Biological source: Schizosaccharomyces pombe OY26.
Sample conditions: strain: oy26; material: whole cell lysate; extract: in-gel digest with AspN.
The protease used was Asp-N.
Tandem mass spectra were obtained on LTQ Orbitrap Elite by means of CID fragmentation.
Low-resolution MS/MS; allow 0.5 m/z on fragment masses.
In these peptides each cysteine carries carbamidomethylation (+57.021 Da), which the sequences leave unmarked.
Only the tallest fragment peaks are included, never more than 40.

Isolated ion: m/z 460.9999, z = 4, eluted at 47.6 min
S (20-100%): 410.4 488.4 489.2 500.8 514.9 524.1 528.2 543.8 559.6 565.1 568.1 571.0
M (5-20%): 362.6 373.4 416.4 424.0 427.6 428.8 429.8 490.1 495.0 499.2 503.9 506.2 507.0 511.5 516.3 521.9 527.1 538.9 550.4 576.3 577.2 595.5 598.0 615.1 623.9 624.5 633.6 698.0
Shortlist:
1) MKSTFEAAGRVAKGM(+15.99)LK [99%]
Modifications: oxidation on M15
Calculated monoisotopic mass: 1839.9699 Da
Mass error: +0.3 ppm
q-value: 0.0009
Protein: 2-isopropylmalate synthase (leu3, O59736)
Location: 1-17
Order taken from the database: K2-F5, G9-K17
Peaks accounted for: 362.6 = b6^2 | 488.4 = y9^2 | 524.1 = y10^2 | 528.2 = y15^3 or b15^3 | 559.6 = y11^2 | 571.0 = y16^3 | 623.9 = y12^2